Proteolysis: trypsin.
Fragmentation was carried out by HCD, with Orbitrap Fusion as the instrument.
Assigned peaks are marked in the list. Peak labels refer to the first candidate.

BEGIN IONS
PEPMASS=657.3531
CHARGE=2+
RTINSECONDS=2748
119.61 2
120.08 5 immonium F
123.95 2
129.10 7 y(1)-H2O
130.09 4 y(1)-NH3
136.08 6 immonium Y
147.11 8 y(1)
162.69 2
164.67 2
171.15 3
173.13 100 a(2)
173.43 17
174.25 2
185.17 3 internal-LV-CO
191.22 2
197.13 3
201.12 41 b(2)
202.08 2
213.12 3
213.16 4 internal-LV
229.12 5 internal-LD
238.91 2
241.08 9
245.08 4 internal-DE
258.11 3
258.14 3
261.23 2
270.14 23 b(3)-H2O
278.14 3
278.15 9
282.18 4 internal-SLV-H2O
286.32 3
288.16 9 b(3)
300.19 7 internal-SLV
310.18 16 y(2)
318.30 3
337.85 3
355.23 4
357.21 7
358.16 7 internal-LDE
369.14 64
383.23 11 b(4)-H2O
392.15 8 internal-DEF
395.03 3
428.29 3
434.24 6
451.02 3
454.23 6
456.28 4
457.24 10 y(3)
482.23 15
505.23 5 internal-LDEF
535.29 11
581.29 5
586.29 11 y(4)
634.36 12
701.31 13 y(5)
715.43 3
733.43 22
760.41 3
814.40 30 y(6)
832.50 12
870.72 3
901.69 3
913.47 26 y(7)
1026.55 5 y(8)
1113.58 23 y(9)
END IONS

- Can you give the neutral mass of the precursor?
  Multiplying (m/z − 1.00728) by 2 gives a neutral mass of 1312.692 Da.

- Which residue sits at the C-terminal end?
  Lysine, i.e. K.

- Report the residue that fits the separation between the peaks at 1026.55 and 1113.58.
  The match is serine (S): gap 87.03, residue mass 87.03.

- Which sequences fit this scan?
  SLSLVLDEFYK 0.99

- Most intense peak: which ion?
  m/z 173.13 is a(2): the first 2 residues (SL), charge 1+, minus CO.

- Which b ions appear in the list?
  b2 and b3.

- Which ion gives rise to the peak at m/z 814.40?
  Peak at m/z 814.40, assigned y(6): the last 6 residues (LDEFYK), charge 1+.

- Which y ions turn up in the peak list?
  y1, y2, y3, y4, y5, y6, y7, y8 and y9.